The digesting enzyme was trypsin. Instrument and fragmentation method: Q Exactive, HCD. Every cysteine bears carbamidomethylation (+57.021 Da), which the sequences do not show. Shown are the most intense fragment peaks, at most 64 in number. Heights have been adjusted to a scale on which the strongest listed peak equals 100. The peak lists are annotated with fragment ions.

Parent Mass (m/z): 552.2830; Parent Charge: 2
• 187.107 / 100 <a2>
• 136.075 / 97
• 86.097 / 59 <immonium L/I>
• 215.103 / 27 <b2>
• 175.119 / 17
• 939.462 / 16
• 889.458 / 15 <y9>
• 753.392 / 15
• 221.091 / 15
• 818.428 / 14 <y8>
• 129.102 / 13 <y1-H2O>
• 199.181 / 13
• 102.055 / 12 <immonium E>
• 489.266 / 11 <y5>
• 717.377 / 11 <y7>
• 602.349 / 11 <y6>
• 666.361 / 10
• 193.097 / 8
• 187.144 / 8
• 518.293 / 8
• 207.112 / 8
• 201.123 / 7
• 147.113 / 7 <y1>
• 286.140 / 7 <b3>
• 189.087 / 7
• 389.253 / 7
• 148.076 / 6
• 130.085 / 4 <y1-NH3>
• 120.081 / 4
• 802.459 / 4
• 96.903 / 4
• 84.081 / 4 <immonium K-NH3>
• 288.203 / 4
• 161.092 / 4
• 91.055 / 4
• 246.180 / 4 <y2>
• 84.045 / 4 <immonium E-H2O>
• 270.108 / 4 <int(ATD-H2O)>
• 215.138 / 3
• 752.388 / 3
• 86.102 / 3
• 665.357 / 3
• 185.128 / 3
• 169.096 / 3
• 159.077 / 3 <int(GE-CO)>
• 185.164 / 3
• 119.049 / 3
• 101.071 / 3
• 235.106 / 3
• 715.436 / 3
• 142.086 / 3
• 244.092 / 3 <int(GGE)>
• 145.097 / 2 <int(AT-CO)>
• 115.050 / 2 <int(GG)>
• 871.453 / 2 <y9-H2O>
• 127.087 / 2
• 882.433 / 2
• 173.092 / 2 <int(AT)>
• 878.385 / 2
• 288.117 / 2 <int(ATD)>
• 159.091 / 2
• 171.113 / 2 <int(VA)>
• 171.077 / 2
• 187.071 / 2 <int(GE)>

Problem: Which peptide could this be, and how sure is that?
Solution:
- DVATDIGGEVK (99%)
Likely co-fragmented peptide: YGESFETLR/2 at m/z 551.26, with 175.119 -> y1; 221.091 -> b2; 288.203 -> y2; 389.253 -> y3; 518.293 -> y4; 665.357 -> y5; 752.388 -> y6